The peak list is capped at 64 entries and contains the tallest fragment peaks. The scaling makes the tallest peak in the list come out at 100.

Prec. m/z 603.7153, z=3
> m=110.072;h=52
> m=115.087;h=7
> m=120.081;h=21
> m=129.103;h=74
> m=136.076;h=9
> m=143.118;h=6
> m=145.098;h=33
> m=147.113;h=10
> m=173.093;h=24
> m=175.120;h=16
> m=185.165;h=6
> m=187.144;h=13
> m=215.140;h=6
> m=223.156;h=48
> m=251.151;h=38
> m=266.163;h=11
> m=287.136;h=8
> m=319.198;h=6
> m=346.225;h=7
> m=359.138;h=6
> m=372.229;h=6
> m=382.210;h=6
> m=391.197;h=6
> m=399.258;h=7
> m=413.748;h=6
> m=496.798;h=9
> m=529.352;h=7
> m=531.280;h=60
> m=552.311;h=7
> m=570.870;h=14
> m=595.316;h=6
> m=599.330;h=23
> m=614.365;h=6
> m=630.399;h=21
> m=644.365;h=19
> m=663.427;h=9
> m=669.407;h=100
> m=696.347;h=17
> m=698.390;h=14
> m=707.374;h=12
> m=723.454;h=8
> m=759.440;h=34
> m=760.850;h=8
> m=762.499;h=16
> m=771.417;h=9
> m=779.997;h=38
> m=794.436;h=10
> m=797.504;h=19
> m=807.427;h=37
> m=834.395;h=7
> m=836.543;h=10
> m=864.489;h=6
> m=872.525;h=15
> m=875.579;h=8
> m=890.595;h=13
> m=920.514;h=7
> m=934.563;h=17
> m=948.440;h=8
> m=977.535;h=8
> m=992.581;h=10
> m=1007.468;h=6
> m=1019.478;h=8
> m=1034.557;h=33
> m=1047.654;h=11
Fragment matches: imm(H) = 110.072, y1 = 175.120, a2 = 223.156, b2 = 251.151, b3-H2O = 346.225, y7++ = 399.258, b10++ = 570.870, y11++ = 630.399, b6 = 663.427, y6 = 669.407, y13++ = 723.454, b7 = 762.499, y14++ = 779.997, y7 = 797.504, y15++ = 836.543, b8 = 875.579, y8 = 934.563, y9 = 1047.654
Candidates:
1) HIISVLVLHKPGVLQR	secure, 99%
Calculated monoisotopic mass: 1808.1149 Da; Precursor mass error: +5.1 ppm; Intensity explained: 40%; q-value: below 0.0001; From protein: Acetolactate synthase small subunit (ilvN, Q6LZH7); Measured neutral mass: 1808.124 Da
Probable co-eluting peptide: TAGGLYIPDTAK (2+, m/z 603.83): y1 = 147.113, b2 = 173.093, b4 = 287.136, y3 = 319.198, y5 = 531.280, y6 = 644.365, y7 = 807.427, y8 = 920.514, y9 = 977.535, y10 = 1034.557

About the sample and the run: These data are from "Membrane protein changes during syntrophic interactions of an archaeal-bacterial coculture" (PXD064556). The study covers Nitratidesulfovibrio vulgaris str. Hildenborough and Methanococcus maripaludis S2. Sample conditions: material: whole cells; medium: CCMA medium, anaerobic, 37 °C; time: stationary phase. Digestion of the proteins employed trypsin. Peptides were fragmented with HCD and the spectra were recorded on Orbitrap Exploris 480.